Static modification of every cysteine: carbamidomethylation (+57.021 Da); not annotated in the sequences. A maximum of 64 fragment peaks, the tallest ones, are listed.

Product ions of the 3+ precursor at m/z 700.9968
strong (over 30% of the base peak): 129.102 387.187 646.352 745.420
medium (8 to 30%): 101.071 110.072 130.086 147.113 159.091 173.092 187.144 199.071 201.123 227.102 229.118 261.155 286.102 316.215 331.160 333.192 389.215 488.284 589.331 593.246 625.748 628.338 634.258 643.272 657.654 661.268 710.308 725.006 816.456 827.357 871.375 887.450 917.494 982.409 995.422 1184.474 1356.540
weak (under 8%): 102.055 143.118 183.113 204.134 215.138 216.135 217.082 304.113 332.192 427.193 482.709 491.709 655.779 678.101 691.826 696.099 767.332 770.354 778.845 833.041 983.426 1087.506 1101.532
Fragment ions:
147.11	y1 +K
204.13	y2 +G
261.16	y3 +G
332.19	y4 +A
389.22	y5 +G
488.28	y6 +V
589.33	y7 +T
646.35	y8 +G
745.42	y9 +V
816.46	y10 +A
917.49	y11 +T
215.14	b2 +TL
710.31	b6
767.33	b7 +G
982.41	b9 +SQ
491.71	b9++
1184.47	b11 +SD
643.27	b12++ +T
129.10	y1-H2O
130.09	y1-NH3
628.34	y8-H2O
482.71	b9-H2O++
634.26	b12-H2O++
187.14	a2
173.09	internal TA
183.11	internal TV-H2O
199.07	internal DT-H2O
201.12	internal TV
217.08	internal DT
286.10	internal SDT-H2O
304.11	internal SDT
387.19	internal DTAV
101.07	immonium Q
102.06	immonium E
110.07	immonium H
Likeliest peptide: TLEHNDGSQSDTAVGTVGAGGK
Confidence: 99%
Elemental formula: C84H137N27O36
Calculated monoisotopic mass: 2099.9720 Da
Precursor error: -1.6 ppm
Measured neutral mass: 2099.969 Da
Termini: one end was not made by the enzyme
Stretches of unproven order: T1-L2, E3-D6, S8-Q9, S10-D11

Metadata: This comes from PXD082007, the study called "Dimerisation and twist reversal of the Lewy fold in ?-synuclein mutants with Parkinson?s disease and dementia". Organism(s): Homo sapiens. Recorded for this sample: material: brain; extract: sarkosyl-insoluble fraction; method: label-free LC-MS/MS, Q Exactive Plus. Enzyme used for proteolysis: trypsin. Precursor fragmentation: HCD.